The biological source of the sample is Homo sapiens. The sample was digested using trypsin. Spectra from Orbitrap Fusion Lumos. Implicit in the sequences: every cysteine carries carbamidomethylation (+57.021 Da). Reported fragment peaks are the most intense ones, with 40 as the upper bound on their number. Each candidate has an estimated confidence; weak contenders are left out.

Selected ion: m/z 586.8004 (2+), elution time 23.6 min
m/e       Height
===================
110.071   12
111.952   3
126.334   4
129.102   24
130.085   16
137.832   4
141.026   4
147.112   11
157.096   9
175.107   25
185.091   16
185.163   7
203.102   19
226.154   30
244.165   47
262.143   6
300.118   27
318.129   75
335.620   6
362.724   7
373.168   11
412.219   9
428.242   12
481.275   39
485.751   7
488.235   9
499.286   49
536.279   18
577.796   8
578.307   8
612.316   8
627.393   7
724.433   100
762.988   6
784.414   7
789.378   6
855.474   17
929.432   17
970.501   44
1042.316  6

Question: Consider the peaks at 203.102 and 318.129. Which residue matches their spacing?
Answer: Gap of 115.027 observed, consistent with residue mass 115.027 for aspartate (D).

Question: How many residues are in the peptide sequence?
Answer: Residue count: 11.

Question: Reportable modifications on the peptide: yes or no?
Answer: None to report.

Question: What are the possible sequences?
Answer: TTDMPKPSAPK, 99%

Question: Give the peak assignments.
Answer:
129.10 → y1-H2O
130.09 → y1-NH3
147.11 → y1
175.11 → a2
185.09 → b2-H2O
203.10 → b2
226.15 → y2-H2O
244.17 → y2
300.12 → b3-H2O
318.13 → b3
362.72 → y7++
428.24 → y8++
481.28 → y5-H2O
485.75 → y9++
499.29 → y5
536.28 → y10++
577.80 → precursor-H2O++
627.39 → y6
724.43 → y7
855.47 → y8
929.43 → b9
970.50 → y9

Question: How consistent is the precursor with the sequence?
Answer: The calculated m/z equals 586.8026; accordingly, the error equals -3.8 ppm.

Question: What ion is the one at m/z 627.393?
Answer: That's y6 at m/z 627.393, in other words the last 6 residues (KPSAPK), charge 1+.